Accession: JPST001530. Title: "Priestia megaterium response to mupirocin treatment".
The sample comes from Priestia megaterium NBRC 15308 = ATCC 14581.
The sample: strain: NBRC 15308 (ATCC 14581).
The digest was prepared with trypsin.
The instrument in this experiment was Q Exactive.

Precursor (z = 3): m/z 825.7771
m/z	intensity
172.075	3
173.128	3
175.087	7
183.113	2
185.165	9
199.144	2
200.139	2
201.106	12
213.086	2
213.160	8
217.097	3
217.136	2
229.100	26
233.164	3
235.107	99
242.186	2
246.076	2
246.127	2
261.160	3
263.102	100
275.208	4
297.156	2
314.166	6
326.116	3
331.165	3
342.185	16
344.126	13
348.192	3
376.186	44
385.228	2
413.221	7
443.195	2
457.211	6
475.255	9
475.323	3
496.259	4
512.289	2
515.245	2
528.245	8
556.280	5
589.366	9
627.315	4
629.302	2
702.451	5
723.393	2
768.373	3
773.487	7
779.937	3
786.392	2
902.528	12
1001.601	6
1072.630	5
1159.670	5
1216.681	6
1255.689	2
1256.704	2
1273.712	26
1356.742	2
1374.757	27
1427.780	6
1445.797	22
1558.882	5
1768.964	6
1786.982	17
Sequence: DFIVVDPMLATGGSAVEAINSLKK
Confidence: secure
Other candidates: none found
Mods: none; Molecular formula: C110H183N27O35S; Monoisotopic mass: 2474.3091 Da; Mass error: +0.2 ppm; Explained intensity: 88%; Precursor neutral mass: 2474.309 Da; Stretches of unproven order: D1-F2, V5-D6, P7-M8, S21-L22
Ions assigned:
- 275.208: y2 +KK
- 475.323: y4 +SL
- 589.366: y5 +N
- 702.451: y6 +I
- 773.487: y7 +A
- 902.528: y8 +E
- 1001.601: y9 +V
- 1072.630: y10 +A
- 1159.670: y11 +S
- 1216.681: y12 +G
- 1273.712: y13 +G
- 1374.757: y14 +T
- 1445.797: y15 +A
- 723.393: y15++
- 1558.882: y16 +L
- 779.937: y16++
- 1786.982: y18 +PM
- 263.102: b2 +DF
- 376.186: b3 +I
- 475.255: b4 +V
- 1255.689: y13-H2O
- 1356.742: y14-H2O
- 1427.780: y15-H2O
- 1768.964: y18-H2O
- 235.107: a2
- 348.192: a3
- 185.165: int(IV-CO)
- 199.144: int(VV)
- 201.106: int(PM-CO)
- 213.086: int(DP)
- 213.160: int(IV)
- 229.100: int(PM)
- 233.164: int(FI-CO)
- 242.186: int(LK)
- 261.160: int(FI)
- 342.185: int(PML)
- 344.126: int(DPM)
- 413.221: int(PMLA)
- 443.195: int(VDPM)
- 457.211: int(DPML)